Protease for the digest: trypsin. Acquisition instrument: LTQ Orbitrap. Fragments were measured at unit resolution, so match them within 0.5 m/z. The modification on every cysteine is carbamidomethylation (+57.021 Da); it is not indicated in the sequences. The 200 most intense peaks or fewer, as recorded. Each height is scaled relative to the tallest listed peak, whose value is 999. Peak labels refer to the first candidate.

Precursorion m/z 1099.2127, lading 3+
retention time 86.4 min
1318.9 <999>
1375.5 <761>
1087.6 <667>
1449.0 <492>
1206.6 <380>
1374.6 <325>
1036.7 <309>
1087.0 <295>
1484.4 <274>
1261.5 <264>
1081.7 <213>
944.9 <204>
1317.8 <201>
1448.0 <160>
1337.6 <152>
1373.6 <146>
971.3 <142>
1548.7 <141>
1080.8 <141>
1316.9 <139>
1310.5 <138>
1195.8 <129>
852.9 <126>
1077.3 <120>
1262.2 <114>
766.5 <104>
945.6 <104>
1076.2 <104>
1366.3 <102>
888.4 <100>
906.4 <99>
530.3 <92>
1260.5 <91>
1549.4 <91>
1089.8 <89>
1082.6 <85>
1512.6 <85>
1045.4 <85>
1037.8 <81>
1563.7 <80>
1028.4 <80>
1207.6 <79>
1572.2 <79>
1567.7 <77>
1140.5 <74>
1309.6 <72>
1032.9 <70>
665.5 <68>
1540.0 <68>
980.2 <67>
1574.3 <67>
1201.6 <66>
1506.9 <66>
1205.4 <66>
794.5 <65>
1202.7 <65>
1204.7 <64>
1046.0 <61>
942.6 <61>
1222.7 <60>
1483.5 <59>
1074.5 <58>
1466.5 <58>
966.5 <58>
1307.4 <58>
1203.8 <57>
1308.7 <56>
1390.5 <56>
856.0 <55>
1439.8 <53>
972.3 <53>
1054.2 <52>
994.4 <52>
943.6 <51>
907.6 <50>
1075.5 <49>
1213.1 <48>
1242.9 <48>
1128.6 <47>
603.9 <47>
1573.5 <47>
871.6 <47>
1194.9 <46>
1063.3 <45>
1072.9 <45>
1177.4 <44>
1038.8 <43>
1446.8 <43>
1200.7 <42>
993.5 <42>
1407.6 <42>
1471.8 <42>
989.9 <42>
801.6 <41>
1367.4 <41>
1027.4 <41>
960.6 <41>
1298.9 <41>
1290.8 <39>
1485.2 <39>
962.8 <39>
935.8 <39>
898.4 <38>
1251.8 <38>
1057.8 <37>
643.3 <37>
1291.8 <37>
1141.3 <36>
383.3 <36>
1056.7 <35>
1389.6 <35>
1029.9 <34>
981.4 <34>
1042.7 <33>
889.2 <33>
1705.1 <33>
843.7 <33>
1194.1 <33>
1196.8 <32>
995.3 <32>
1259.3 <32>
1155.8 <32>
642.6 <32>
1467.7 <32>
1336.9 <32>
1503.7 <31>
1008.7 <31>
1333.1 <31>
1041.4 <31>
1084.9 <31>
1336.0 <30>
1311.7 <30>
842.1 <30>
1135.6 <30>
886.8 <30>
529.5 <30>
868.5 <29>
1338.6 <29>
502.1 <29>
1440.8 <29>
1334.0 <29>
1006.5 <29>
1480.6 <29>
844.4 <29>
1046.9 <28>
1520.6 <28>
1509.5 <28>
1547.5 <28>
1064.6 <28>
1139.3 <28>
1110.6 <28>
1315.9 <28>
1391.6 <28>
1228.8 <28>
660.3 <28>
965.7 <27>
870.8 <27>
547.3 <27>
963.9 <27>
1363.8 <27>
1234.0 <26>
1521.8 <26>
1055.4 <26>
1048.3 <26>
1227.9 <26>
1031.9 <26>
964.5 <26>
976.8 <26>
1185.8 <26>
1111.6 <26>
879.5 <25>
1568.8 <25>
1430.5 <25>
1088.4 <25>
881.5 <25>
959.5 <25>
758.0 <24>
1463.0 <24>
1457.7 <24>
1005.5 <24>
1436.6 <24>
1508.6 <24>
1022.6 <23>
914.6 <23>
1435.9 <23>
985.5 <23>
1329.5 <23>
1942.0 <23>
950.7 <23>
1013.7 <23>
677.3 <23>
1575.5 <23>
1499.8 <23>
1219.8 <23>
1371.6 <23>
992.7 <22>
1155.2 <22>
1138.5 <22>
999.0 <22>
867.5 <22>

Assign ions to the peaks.
y8 = 794.5, y12 = 1206.6, y13 +M = 1337.6, y16(2+) +HTE = 852.9, y18(2+) +LA = 944.9, y20(2+) +YV = 1076.2, y23(2+) +NQE = 1261.5, y24(2+) +N = 1318.9, y25(2+) +L = 1375.5, y26(2+) +F = 1449.0, y27(2+) +A = 1484.4, y28(2+) +E = 1548.7, b5 = 547.3, b6 +L = 660.3, b11 = 1308.7, b12 +V = 1407.6, b13 +L = 1520.6, b18(2+) = 1045.4, y25-18(2+) = 1366.3, b5-17 = 530.3, b16-18(2+) = 906.4, b18-18(2+) = 1036.7, b8 or y17(2+) = 888.4, y12 M+1 = 1207.6, y13 M+1 = 1338.6, b13 M+1 = 1521.8

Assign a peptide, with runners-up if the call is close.
QAEAFLNNQEYVLAHTEMPTTLEGAEAAIK[Label:13C(6)] - 0.99

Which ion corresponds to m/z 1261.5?
The peak at m/z 1261.5 belongs to y23(2+), i.e. the last 23 residues (NQEYVLAHTEMPTTLEGAEAAIK), charge 2+.